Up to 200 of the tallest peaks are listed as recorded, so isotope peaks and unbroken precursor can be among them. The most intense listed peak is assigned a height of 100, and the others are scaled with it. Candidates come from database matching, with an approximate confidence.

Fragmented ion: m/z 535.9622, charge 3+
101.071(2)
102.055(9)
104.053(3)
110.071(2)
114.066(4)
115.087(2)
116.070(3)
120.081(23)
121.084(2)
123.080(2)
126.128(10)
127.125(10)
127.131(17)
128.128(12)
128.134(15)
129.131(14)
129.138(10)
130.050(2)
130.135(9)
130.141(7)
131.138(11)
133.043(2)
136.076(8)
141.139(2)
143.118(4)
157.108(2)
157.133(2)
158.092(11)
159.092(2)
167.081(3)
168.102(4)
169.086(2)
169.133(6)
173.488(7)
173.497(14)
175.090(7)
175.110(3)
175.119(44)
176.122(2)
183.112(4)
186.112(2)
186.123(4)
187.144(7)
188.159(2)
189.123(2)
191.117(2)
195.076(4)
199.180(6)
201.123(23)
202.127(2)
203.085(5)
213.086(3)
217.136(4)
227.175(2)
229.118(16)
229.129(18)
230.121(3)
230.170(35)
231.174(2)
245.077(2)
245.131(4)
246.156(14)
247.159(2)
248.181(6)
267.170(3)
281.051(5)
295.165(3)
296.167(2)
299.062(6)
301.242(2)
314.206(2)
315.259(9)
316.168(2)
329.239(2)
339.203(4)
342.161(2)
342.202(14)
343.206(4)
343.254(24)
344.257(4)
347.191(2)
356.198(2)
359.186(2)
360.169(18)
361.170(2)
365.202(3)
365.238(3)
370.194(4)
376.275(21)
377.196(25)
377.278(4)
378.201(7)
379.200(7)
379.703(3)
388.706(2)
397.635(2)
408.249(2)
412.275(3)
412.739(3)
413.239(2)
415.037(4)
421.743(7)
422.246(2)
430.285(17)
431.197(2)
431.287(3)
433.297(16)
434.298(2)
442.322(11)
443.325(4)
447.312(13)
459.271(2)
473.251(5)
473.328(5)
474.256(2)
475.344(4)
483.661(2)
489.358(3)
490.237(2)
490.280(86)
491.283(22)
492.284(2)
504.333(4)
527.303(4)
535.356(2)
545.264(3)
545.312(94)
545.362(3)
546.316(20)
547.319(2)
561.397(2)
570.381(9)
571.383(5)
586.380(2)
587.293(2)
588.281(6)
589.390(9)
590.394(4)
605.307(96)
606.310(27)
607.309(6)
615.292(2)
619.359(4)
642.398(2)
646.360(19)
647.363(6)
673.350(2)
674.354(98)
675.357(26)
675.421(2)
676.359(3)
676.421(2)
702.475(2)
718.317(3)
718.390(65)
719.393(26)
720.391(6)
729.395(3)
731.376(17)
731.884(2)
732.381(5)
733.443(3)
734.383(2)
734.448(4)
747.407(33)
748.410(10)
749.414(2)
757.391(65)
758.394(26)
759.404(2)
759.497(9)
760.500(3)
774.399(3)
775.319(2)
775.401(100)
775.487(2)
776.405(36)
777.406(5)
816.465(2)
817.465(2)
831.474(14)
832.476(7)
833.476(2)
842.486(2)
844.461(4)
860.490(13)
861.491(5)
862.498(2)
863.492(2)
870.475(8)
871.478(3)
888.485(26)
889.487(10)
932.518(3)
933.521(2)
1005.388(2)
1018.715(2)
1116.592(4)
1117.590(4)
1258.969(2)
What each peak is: 175.12 y1 | 246.16 y2 | 377.20 y3 | 490.28 y4 | 605.31 y5 | 718.39 y6 | 831.47 y7 | 932.52 y8 | 343.25 b1 | 430.29 b2 | 545.31 b3 | 674.35 b4 | 775.40 b5 | 888.49 b6 | 1116.59 b8 | 157.11 y1-18 | 158.09 y1-17 | 229.13 y2-17 | 359.19 y3-18 | 360.17 y3-17 | 473.25 y4-17 | 587.29 y5-18 | 588.28 y5-17 | 412.28 b2-18 | 527.30 b3-18 | 757.39 b5-18 | 870.48 b6-18 | 315.26 a1 | 646.36 a4 | 747.41 a5 | 860.49 a6 | 175.09 MA-28 internal | 199.18 LL-28 internal | 201.12 LD-28 internal | 203.09 MA internal | 217.14 IM-28 internal | 227.18 LL internal | 229.12 LD internal | 245.08 DE internal | 245.13 IM internal | 316.17 IMA internal | 342.20 LLD internal | 431.20 DIMA internal | 102.06 imm. E | 104.05 imm. M | 230.17 cleaved tag | 126.13 reporter | 127.13 reporter | 127.13 reporter | 128.13 reporter | 128.13 reporter | 129.13 reporter | 129.14 reporter | 130.14 reporter | 130.14 reporter | 131.14 reporter | 176.12 y1 isotope | 202.13 LD-28 internal isotope | 230.12 LD internal isotope | 231.17 cleaved tag isotope | 247.16 y2 isotope | 343.21 LLD internal isotope | 344.26 b1 isotope | 361.17 y3-17 isotope | 378.20 y3 isotope | 431.29 b2 isotope | 474.26 y4-17 isotope | 491.28 y4 isotope | 492.28 y4 2nd isotope | 546.32 b3 isotope | 547.32 b3 2nd isotope | 606.31 y5 isotope | 607.31 y5 2nd isotope | 647.36 a4 isotope | 675.36 b4 isotope | 676.36 b4 2nd isotope | 719.39 y6 isotope | 720.39 y6 2nd isotope | 748.41 a5 isotope | 749.41 a5 2nd isotope | 758.39 b5-18 isotope | 759.40 b5-18 2nd isotope | 776.41 b5 isotope | 777.41 b5 2nd isotope | 832.48 y7 isotope | 833.48 y7 2nd isotope | 861.49 a6 isotope | 862.50 a6 2nd isotope | 871.48 b6-18 isotope | 889.49 b6 isotope | 933.52 y8 isotope | 1117.59 b8 isotope
Matches:
  [TMT6plex]-LSDETLLDIMAR (prob. 0.99)
Mods: a TMT 6/10/11-plex tag on the N-terminus | Molecular formula: C66[13C]4H121N16[15N]O23S | Precursor mass error: +0.1 ppm | Backbone bonds with an ion: 11 of 11 | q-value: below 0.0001

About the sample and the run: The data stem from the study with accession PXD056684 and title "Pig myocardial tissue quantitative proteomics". The sample comes from Sus scrofa domesticus. Protease for the digest: trypsin. Instrument: Orbitrap Fusion (fragmentation by HCD).